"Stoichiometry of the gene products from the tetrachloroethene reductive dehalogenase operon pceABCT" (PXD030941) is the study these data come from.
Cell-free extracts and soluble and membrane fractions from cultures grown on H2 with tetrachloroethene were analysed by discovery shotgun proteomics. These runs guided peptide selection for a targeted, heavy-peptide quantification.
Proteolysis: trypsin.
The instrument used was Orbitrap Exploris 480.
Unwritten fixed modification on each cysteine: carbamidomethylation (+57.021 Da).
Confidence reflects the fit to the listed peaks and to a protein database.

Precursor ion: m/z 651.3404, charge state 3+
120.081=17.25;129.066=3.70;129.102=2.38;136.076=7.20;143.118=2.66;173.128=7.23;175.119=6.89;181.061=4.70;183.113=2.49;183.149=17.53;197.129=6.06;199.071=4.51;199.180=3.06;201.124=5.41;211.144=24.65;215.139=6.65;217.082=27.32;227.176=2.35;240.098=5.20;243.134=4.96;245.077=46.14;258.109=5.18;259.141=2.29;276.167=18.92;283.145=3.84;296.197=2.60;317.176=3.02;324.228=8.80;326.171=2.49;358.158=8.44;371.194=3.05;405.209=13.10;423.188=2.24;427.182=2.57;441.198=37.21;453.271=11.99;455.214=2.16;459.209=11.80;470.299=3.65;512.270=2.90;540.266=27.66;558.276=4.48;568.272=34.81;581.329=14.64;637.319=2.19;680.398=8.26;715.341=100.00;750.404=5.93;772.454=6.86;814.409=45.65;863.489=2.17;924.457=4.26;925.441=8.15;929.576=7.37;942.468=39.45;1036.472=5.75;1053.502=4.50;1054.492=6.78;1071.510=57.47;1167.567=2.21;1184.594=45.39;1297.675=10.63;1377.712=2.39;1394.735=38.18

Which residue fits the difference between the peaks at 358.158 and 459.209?
The difference is 101.051, which corresponds to threonine (T), residue mass 101.048.

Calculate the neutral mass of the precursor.
Mass (neutral) 1950.999 Da, computed as (m/z − 1.00728) × 3.

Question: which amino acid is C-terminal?
R, that is, arginine.

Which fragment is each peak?
175.119 y1 +R, 276.167 y2 +T, 405.209 y3 +E, 568.272 y4 +Y, 715.341 y5 +F, 814.409 y6 +V, 942.468 y7 +Q, 1071.510 y8 +E, 1184.594 y9 +I, 1297.675 y10 +L, 1394.735 y11 +P, 245.077 b2 +DE, 358.158 b3 +L, 459.209 b4 +T, 558.276 b5 +V, 259.141 y2-NH3, 924.457 y7-H2O, 925.441 y7-NH3, 1053.502 y8-H2O, 1054.492 y8-NH3, 1167.567 y9-NH3, 1377.712 y11-NH3, 441.198 b4-H2O, 540.266 b5-H2O, 637.319 b6-H2O, 750.404 b7-H2O, 863.489 b8-H2O, 217.082 a2, 173.128 internal TV-CO, 183.113 internal TV-H2O, 183.149 internal PL-CO, 197.129 internal VP, 199.180 internal LI-CO, 201.124 internal TV, 211.144 internal PL, 215.139 internal LT, 227.176 internal LI, 240.098 internal EQ-H2O, 243.134 internal EL, 258.109 internal EQ, 324.228 internal PLI, 371.194 internal IEQ, 453.271 internal PLIE, 581.329 internal PLIEQ, 680.398 internal PLIEQV, 120.081 immonium F, 136.076 immonium Y

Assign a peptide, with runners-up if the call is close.
DELTVPLIEQVFYETR [0.99]

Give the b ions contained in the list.
b2, b3, b4 and b5.